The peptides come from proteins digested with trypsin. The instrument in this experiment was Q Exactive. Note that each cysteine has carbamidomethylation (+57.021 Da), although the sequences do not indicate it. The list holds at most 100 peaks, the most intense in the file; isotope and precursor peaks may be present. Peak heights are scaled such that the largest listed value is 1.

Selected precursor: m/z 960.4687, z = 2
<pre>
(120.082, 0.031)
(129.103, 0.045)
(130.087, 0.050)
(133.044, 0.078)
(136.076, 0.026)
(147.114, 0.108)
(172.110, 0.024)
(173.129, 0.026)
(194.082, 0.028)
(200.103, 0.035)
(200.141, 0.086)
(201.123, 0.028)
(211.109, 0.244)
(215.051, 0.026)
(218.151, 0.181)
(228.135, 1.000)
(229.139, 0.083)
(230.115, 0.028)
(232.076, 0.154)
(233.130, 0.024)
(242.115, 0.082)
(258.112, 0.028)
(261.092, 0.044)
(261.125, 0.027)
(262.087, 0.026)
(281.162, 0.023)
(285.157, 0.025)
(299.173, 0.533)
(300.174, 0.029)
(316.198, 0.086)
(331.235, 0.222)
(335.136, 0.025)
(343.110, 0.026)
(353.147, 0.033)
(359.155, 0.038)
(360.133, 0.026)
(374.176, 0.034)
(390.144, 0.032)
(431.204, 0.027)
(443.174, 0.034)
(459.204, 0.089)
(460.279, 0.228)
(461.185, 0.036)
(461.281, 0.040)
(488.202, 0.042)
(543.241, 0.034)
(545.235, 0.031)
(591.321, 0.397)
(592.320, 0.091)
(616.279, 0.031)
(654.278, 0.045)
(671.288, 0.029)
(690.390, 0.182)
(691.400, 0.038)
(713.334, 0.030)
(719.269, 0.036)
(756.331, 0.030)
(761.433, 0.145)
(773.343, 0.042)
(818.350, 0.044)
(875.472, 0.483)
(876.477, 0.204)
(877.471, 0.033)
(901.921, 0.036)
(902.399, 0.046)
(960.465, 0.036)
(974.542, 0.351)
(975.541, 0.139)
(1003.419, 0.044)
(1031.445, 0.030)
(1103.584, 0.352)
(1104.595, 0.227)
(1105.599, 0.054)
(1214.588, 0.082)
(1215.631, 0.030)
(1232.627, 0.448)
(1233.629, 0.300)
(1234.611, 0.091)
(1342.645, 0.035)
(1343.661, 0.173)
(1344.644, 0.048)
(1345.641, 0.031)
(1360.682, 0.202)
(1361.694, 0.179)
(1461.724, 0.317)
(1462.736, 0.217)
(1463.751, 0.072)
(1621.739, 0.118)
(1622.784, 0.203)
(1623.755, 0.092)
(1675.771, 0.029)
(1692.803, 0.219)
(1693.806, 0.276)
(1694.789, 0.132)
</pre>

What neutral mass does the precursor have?
Multiplying (m/z − 1.00728) by 2 gives a neutral mass of 1918.923 Da.

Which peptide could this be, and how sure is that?
VQACTQEEVNAVMELAK
Confidence in the match: near certain, 99%

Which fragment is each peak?
129.103 -> y1-H2O+, 130.087 -> y1-NH3+, 133.044 -> Imm-C(cam), 147.114 -> y1+, 172.110 -> internal-QA-CO, 200.103 -> internal-QA, 200.141 -> a2+, 201.123 -> y2-NH3+, 211.109 -> b2-NH3+, 218.151 -> y2+, 228.135 -> b2+, 229.139 -> b2+ isotope, 230.115 -> internal-TQ, 232.076 -> internal-AC, 258.112 -> internal-QE, 261.092 -> internal-ME, 262.087 -> internal-CT, 281.162 -> b3-H2O+, 285.157 -> internal-VNA, 299.173 -> b3+, 300.174 -> b3+ isotope, 331.235 -> y3+, 359.155 -> internal-TQE, 360.133 -> internal-QAC, 374.176 -> internal-MEL, 390.144 -> internal-CTQ, 459.204 -> b4+, 460.279 -> y4+, 461.185 -> internal-QACT, 461.281 -> y4+ isotope, 488.202 -> internal-TQEE, 591.321 -> y5+, 592.320 -> y5+ isotope, 671.288 -> b6-NH3+, 690.390 -> y6+, 761.433 -> y7+, 875.472 -> y8+, 876.477 -> y8+ isotope, 901.921 -> y16-H2O++, 960.465 -> precursor++, 974.542 -> y9+, 975.541 -> y9+ isotope, 1103.584 -> y10+, 1104.595 -> y10+ isotope, 1105.599 -> y10+ 2nd isotope, 1232.627 -> y11+, 1233.629 -> y11+ isotope, 1343.661 -> y12-NH3+, 1360.682 -> y12+, 1361.694 -> y12+ isotope, 1461.724 -> y13+, 1462.736 -> y13+ isotope, 1463.751 -> y13+ 2nd isotope, 1675.771 -> y15-NH3+, 1692.803 -> y15+, 1693.806 -> y15+ isotope

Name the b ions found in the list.
b2, b3 and b4.

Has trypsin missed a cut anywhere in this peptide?
No missed sites.

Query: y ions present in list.
y1, y2, y3, y4, y5, y6, y7, y8, y9, y10, y11, y12, y13 and y15.